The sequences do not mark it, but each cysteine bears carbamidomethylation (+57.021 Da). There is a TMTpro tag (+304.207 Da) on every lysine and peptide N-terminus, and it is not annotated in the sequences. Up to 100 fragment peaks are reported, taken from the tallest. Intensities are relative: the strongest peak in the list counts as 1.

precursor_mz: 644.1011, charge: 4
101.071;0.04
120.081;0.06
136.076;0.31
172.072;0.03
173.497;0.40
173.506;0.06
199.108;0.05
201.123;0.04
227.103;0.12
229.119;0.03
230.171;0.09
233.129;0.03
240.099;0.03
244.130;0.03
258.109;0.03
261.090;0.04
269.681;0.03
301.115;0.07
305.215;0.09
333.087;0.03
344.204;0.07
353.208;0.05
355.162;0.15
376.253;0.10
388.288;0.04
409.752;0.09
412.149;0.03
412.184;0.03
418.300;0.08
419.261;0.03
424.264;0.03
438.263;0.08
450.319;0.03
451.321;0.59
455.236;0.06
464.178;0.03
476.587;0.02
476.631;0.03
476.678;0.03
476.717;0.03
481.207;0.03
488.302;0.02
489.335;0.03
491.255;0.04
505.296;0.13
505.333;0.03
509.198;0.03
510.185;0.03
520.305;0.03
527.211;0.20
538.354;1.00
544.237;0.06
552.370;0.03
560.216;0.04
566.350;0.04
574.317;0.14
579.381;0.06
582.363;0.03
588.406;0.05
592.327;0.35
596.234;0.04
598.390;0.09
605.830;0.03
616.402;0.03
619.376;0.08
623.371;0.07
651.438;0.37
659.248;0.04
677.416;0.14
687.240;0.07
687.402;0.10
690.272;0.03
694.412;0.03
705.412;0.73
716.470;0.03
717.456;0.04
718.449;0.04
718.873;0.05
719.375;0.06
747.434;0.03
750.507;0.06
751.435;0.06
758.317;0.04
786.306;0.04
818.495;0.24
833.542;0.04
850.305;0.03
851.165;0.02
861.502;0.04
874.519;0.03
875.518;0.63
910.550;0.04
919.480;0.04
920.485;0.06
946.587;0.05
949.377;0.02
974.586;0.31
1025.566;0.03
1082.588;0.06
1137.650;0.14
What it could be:
- AESLIGVYPEQGDCVISK (0.99)
Modified residues: only the fixed ones
Share of listed intensity explained: 69%
Backbone bonds with an ion: 15 of 17
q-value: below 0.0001
Protein: Structural maintenance of chromosomes protein 1A (Smc1a, Q9CU62)
Location: 1197-1214
Taxon: Mus musculus
Interpreted peaks: 101.071 is Imm-Q; 136.076 is Imm-Y; 199.108 is internal PE-CO; 201.123 is internal SL; 227.103 is internal PE; 240.099 is internal EQ-H2O; 258.109 is internal EQ; 269.681 is y(2)++; 301.115 is internal QGD; 305.215 is whole tag; 333.087 is internal GDC; 355.162 is internal PEQ; 376.253 is b(1); 412.184 is internal PEQG; 451.321 is y(1); 505.296 is b(2); 527.211 is internal PEQGD; 538.354 is y(2); 574.317 is b(3)-H2O; 592.327 is b(3); 605.830 is y(8)++; 651.438 is y(3); 677.416 is a(4); 687.240 is internal PEQGDC; 687.402 is b(4)-H2O; 705.412 is b(4); 718.873 is y(10)++; 719.375 is y(10)++ iso1; 750.507 is y(4); 818.495 is b(5); 875.518 is b(6); 946.587 is a(7); 974.586 is b(7); 1025.566 is y(6); 1082.588 is y(7); 1137.650 is b(8)

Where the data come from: Organism: Mus musculus. The digest was prepared with trypsin. These are HCD spectra acquired on Orbitrap Fusion.